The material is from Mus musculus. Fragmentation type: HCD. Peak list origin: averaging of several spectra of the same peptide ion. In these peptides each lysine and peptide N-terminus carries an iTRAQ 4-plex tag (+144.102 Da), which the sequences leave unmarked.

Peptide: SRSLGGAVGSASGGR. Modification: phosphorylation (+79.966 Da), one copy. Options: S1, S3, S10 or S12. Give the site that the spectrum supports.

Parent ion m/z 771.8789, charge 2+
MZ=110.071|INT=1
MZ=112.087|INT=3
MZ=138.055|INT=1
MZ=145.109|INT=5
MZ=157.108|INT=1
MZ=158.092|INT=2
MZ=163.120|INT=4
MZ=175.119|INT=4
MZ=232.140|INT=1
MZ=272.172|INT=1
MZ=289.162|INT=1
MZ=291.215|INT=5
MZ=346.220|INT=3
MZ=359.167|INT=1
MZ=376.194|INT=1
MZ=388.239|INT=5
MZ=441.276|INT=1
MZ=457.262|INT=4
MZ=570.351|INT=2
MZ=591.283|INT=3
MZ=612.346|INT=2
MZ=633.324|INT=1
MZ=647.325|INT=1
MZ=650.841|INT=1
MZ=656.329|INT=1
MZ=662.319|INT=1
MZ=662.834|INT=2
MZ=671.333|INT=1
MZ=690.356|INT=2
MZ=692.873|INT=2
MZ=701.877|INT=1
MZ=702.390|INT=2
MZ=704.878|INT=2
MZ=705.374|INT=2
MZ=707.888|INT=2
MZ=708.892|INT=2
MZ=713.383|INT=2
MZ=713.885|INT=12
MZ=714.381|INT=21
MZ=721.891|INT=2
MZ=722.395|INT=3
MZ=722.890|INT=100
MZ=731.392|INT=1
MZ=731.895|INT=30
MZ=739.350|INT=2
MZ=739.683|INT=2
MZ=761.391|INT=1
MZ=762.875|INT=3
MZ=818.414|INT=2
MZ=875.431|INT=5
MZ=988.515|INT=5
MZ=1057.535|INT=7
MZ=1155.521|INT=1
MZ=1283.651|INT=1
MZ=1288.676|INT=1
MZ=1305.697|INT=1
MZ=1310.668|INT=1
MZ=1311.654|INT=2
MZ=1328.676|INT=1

The site is S3: SRS[+79.9663]LGGAVGSASGGR. For b2 at 388.239 and y13 at 1155.521, S3 gives a match and placement on S1 gives none. The evidence from y7 at 591.283, y11 at 875.431 and y12 at 988.515 fits S3 and not S10. Supporting ion data: y7 at 591.283, y11 at 875.431 and y12 at 988.515. Fit: S3, not S12.

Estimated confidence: confident, 98%
Marked peaks: 722.89 precursor-H3PO4^2+, 1057.54 y13-H3PO4, 145.11 tag ion, 875.43 y11, 988.52 y12, 388.24 b2, 175.12 y1, 457.26 b3-H3PO4, 762.88 precursor-H2O^2+, 591.28 y7, 112.09 imm R-NH3, 570.35 b4-H3PO4, 690.36 y8, 158.09 y1-NH3, 818.41 y10, 232.14 b1, 359.17 y4-NH3, 376.19 y4, 761.39 y9, 1155.52 y13, 157.11 y1-H2O, 289.16 y3